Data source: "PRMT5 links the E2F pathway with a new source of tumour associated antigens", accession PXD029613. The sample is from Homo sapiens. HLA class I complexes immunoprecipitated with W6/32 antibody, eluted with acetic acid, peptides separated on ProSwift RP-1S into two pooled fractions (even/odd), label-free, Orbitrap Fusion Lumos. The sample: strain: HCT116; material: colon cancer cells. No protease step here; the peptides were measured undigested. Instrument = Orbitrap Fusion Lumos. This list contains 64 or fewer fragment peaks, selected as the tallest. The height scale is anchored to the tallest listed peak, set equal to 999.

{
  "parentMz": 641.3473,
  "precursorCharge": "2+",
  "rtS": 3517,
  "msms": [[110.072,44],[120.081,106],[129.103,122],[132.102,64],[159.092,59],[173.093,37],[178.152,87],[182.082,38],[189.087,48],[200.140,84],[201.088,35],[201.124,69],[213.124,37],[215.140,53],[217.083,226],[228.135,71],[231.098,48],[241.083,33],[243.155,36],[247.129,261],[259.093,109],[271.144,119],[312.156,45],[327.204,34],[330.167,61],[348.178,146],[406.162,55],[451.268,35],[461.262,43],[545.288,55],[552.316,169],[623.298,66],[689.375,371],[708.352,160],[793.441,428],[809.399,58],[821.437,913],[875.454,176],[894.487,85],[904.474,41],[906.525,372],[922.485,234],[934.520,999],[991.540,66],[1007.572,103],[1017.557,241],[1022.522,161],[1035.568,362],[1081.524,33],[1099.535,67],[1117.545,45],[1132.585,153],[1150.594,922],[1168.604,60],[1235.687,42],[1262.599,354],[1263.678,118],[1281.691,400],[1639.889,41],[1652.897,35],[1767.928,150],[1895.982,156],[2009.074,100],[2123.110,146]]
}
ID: KRMEYILTDI
Confidence: secure
Monoisotopic mass: 1280.6799 Da
Matched intensity: 60%
Protein match: Gamma-tubulin complex component 3 (TUBGCP3, Q96CW5)
Protein positions: 671-680
Measured neutral mass: 1280.680 Da
Fragment matches: 132.102 = y1 | 189.087 = internal TD-CO | 215.140 = internal LT | 217.083 = internal TD | 247.129 = y2 | 330.167 = y3-H2O | 348.178 = y3 | 461.262 = y4 | 545.288 = b4 | 708.352 = b5 | 793.441 = a6 | 821.437 = b6 | 906.525 = a7 | 934.520 = b7 | 1007.572 = a8 | 1017.557 = b8-H2O | 1035.568 = b8 | 1132.585 = b9-H2O | 1150.594 = b9 | 1281.691 = precursor